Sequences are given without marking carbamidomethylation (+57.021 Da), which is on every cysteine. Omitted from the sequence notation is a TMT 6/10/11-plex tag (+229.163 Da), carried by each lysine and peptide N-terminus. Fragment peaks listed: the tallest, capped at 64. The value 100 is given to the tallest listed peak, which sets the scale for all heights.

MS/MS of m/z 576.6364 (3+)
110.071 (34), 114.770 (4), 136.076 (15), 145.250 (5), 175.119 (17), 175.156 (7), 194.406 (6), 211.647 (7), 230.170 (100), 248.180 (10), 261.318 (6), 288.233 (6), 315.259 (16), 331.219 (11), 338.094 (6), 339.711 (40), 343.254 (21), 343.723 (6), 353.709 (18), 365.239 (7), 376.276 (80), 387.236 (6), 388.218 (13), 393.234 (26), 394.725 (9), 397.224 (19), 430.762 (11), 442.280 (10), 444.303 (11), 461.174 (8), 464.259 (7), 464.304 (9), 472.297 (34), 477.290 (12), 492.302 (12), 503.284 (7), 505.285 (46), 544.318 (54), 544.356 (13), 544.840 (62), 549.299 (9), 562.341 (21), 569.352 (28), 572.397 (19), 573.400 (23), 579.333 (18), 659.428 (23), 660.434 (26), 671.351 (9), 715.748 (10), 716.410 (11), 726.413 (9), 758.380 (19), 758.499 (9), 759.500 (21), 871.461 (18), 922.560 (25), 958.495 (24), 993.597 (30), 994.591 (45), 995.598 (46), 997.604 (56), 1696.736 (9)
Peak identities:
175.119 y1 +R
343.254 b1 +L
472.297 b2 +E
569.352 b3 +P
353.709 b4^2 +H
397.224 b5^2 +S
442.280 y4-CH4SO
671.351 y6-CH4SO
758.380 y7-CH4SO
871.461 y8-CH4SO
958.495 y9-CH4SO
388.218 b5-H2O^2
315.259 a1
444.303 a2
110.071 immonium H
230.170 tag ion
Likeliest peptide: LEPHSLSNDALM(+15.99)R
ID confidence: very strong
Modified residues: oxidation on M12; Chemical formula: C70[13C]4H123N20[15N]O24S; Monoisotopic mass: 1726.8875 Da; Matched intensity: 30%; Cleavages seen: 6 of 12; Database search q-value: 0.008; Taxon: Felis catus; Precursor neutral mass: 1726.887 Da; Order not fixed by the main ion series: L6-M12

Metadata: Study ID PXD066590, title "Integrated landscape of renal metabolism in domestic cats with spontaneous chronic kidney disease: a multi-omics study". Material from Felis catus was analysed. Experimental condition: material: kidney medulla. Enzyme: trypsin. Spectra from Orbitrap Fusion Lumos.